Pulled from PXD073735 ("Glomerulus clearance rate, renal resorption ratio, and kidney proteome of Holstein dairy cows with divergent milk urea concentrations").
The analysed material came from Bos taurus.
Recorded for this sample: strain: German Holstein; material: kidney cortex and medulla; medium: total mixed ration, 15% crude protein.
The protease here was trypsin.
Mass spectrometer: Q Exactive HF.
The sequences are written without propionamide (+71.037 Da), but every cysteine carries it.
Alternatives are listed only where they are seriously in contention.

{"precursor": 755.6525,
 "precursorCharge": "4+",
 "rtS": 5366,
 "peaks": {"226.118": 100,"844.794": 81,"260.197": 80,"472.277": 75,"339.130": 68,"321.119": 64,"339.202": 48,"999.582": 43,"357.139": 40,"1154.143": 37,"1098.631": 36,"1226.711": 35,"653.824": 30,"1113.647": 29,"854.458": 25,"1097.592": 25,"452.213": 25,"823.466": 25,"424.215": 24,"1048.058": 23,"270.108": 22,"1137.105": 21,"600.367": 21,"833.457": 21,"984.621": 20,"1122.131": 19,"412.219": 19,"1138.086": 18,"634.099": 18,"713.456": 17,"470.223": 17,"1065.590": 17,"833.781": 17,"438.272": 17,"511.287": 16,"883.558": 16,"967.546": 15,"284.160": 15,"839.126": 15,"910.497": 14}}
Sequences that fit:
1. EASSLPQLVEM[Oxidation]IVDHQIETGLLKPDLK - 90%
Molecular formula: C133H223N33O44S
Calculated monoisotopic mass: 3018.5947 Da
Precursor mass error: -4.6 ppm
Share of listed intensity explained: 46%
Backbone bonds with an ion: 10 of 26
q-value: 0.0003
Taxon: Bos taurus
Precursor neutral mass: 3018.581 Da
Stretches of unproven order: E1-L5, P6-Q7, E10-I17, E18-T19, G20-L21, P24-D25, L26-K27
Annotated peaks:
m/z 260.20: y2
m/z 270.11: b3-18
m/z 339.20: int LPQ
m/z 357.14: b4-18
m/z 438.27: int PQLV
m/z 470.22: b5-18
m/z 472.28: y4
m/z 600.37: y5
m/z 713.46: y6
m/z 844.79: y22(3+)
m/z 883.56: y8
m/z 1048.06: y18(2+)
m/z 1065.59: y19-64(2+)
m/z 1097.59: y19(2+)
m/z 1113.65: y10
m/z 1122.13: y20-64(2+)
m/z 1154.14: y20(2+)
Probable co-eluting peptide: SPVQVAQDILAALGK (2+, m/z 755.43): b3 284.16, b4 412.22, b5 511.29, y10 999.58, y12 1226.71